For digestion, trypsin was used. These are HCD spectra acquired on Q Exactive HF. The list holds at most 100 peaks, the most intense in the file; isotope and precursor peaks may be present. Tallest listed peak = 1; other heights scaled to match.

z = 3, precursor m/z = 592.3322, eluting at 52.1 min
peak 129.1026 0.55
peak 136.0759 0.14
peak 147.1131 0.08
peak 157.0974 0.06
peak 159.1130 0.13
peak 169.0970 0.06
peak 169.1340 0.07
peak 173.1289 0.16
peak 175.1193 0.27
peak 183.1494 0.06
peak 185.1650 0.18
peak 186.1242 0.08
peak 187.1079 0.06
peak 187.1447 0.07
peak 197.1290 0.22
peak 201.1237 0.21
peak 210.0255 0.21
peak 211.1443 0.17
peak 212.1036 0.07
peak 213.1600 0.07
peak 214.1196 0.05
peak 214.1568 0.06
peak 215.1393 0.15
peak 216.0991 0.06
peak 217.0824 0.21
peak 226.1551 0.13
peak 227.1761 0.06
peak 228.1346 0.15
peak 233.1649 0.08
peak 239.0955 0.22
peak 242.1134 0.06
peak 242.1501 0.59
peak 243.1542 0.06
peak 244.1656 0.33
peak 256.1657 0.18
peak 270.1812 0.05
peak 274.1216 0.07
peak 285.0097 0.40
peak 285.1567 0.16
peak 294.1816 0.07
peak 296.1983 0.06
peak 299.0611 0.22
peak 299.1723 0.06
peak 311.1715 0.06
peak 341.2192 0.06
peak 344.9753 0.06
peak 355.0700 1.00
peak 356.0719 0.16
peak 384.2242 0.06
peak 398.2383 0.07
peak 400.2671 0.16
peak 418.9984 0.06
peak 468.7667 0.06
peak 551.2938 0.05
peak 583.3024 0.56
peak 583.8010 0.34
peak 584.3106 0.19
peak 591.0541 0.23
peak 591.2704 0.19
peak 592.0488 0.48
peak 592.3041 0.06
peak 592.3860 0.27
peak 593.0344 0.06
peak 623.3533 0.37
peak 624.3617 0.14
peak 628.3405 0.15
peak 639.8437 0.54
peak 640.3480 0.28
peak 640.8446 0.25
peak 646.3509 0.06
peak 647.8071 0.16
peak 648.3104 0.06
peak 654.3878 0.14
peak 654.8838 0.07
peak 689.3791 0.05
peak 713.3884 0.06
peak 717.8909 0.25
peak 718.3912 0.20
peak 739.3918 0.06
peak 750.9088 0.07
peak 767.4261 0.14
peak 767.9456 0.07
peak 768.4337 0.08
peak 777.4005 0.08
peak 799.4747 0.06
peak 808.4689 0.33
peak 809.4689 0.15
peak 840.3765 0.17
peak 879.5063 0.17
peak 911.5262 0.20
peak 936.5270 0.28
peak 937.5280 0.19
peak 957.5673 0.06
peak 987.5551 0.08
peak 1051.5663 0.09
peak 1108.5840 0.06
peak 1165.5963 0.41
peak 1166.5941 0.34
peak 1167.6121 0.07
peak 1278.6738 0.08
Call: GAIVGVIGGN[Deamidated]GAGKSTLFR (98%)
Modifications: deamidation on N10 | Monoisotopic mass: 1773.9737 Da | Intensity explained: 41% | Bonds covered: 12 of 18 | Measured neutral mass: 1773.975 Da
Interpreted peaks:
- y1, 175.1193
- a3, 214.1568
- internal IGG, 228.1346
- b3, 242.1501
- b3 isotope, 243.1542
- internal VGV, 256.1657
- internal IVG, 270.1812
- b4, 341.2192
- b5, 398.2383
- y9++, 468.7667
- y12++, 583.3024
- y12++ isotope, 583.8010
- y5, 623.3533
- y5 isotope, 624.3617
- y13++, 639.8437
- y13++ isotope, 640.3480
- y13++ 2nd isotope, 640.8446
- y14++, 689.3791
- y15++, 717.8909
- y15++ isotope, 718.3912
- y16++, 767.4261
- y7, 808.4689
- y7 isotope, 809.4689
- y8, 879.5063
- y9, 936.5270
- y9 isotope, 937.5280
- y10, 1051.5663
- y11, 1108.5840
- y12, 1165.5963
- y12 isotope, 1166.5941
- y13, 1278.6738